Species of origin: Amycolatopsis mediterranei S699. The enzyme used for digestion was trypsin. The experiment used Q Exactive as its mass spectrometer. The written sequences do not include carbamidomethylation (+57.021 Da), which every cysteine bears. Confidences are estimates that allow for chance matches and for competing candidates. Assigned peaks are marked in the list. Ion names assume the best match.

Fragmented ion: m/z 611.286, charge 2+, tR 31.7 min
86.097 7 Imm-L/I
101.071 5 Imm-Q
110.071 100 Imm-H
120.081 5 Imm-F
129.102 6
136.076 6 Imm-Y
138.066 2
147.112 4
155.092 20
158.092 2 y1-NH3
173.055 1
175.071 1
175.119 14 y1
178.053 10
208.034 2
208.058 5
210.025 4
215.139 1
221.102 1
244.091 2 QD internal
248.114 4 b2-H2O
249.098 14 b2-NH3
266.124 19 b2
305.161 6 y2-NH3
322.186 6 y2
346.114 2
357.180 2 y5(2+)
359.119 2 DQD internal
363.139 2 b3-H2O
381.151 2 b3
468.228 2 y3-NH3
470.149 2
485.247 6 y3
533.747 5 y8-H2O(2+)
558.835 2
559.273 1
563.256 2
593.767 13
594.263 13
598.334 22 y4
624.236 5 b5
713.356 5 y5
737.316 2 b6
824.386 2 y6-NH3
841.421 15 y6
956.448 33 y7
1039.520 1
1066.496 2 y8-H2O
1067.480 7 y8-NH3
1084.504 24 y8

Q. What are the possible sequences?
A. HQDQDLYFR
Confidence: 99%
Could also be: -